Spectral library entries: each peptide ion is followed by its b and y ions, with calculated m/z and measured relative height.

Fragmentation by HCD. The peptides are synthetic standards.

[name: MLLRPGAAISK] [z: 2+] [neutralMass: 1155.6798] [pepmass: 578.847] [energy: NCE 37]
#  mz  rel_int  Ion
1  147.113  47  y1
2  234.145  76  y2
3  245.132  15  b2
4  347.229  7  y3
5  358.216  2  b3
6  370.218  6  b7++
7  400.243  2  y8++
8  405.736  10  b8++
9  418.266  2  y4
10  513.327  7  y10++
11  514.317  19  b4
12  643.377  9  y7
13  668.391  2  b6
14  739.428  18  b7
15  799.478  4  y8
16  810.465  100  b8
17  912.562  14  y9
18  923.549  37  b9
19  1010.582  16  b10
20  1025.647  6  y10

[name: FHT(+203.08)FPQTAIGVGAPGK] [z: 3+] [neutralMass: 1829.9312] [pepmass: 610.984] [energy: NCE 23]
#  mz  rel_int  Ion
1  147.113  1  y1
2  285.135  92  b2
3  301.187  72  y3
4  349.713  8  y8++
5  372.224  5  y4
6  429.246  38  y5
7  528.314  13  y6
8  548.311  3  y12++
9  585.336  100  y7
10  698.420  36  y8
11  769.457  15  y9
12  870.504  11  y10
13  1095.616  90  y12
14  1242.684  28  y13

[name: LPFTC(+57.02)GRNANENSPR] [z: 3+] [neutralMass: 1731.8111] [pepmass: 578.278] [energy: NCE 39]
#  mz  rel_int  Ion
1  175.119  22  y1
2  211.144  10  b2
3  272.172  16  y2
4  359.204  9  y3
5  473.247  24  y4
6  557.771  14  y10++
7  602.289  7  y5
8  637.786  27  y11++
9  676.312  1  b6
10  688.310  96  y12++
11  716.332  14  y6
12  761.844  100  y13++
13  787.369  10  y7
14  810.371  32  y14++
15  901.412  17  y8
16  946.456  2  b8

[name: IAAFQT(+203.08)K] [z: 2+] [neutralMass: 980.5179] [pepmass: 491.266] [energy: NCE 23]
#  mz  rel_int  Ion
1  147.113  3  y1
2  185.128  100  b2
3  256.166  16  b3
4  403.234  5  b4
5  451.240  1  y2
6  531.293  15  b5
7  579.298  6  y3
8  726.367  12  y4
9  797.404  67  y5
10  868.441  26  y6

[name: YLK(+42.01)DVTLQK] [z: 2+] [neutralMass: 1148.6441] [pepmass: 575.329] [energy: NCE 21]
#  mz  rel_int  Ion
1  147.113  15  y1
2  275.171  11  y2
3  277.155  53  b2
4  388.255  9  y3
5  437.256  46  y7++
6  447.260  46  b3
7  489.303  21  y4
8  493.798  35  y8++
9  562.287  10  b4
10  588.372  13  y5
11  661.356  9  b5
12  703.398  61  y6
13  762.403  5  b6
14  873.504  100  y7
15  875.487  4  b7
16  986.588  7  y8
17  1003.546  6  b8